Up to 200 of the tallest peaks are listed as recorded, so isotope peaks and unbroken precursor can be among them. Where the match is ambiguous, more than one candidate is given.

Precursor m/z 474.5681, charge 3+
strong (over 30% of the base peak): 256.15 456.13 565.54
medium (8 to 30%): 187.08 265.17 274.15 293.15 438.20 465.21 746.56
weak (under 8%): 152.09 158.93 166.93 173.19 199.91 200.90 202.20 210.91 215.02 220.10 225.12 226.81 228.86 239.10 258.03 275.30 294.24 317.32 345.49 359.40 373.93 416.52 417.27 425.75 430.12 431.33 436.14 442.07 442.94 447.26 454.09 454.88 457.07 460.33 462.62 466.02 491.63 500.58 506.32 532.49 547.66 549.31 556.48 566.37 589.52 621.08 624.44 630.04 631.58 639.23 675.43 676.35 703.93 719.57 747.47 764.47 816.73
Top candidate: ASVAAM(ox)EAKEQLSA (prob. 30%); alternatively YEPAAVSEQGDKK (prob. 15%)
Precursor neutral mass: 1420.682 Da
Matched peaks, taking the likeliest candidate: 274.15 b6(2+), 373.93 y7(2+), 438.20 y8(2+) or b9(2+), 675.43 y6, 746.56 y7

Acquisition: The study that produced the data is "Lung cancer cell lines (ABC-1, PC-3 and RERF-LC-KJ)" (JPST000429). Biological source: Homo sapiens. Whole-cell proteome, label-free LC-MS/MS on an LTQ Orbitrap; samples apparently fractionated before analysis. The sample: strain: PC-3; material: cells; health: lung adenocarcinoma. Enzyme used for proteolysis: trypsin. The peptide ions were fragmented by CID; the mass spectrometer was LTQ Orbitrap. Fragment masses are of low resolution, good to about 0.5 m/z.